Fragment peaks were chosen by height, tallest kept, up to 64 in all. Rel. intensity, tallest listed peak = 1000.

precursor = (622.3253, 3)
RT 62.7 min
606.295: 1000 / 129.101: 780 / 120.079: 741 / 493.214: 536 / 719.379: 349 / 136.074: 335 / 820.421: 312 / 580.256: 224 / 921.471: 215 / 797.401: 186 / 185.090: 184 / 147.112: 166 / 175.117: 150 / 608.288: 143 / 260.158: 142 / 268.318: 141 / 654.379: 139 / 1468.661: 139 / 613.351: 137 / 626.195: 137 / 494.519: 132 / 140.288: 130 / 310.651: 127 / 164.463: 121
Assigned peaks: immonium F 120.079 | y1 175.117 | y4 493.214 | y5 606.295 | y6 719.379 | b8 797.401 | y7 820.421 | y8 921.471
First choice: GIKPDNATFTTIISC(+57.02)AR
Certainty: fairly high
Modifications: carbamidomethylation on C15
Chemical formula: C80H133N23O26S
Monoisotopic mass: 1863.9513 Da
Error: +1.5 ppm
Cleavages seen: 7 of 16
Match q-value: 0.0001
Neutral mass: 1863.954 Da
Stretches of unproven order: G1-T8, S14-A16

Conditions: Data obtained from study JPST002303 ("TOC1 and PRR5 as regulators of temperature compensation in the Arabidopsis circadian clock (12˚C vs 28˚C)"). The origin of the sample is Arabidopsis thaliana. The protein sample was treated with trypsin for digestion. Instrument and fragmentation method: Orbitrap Exploris 480, HCD.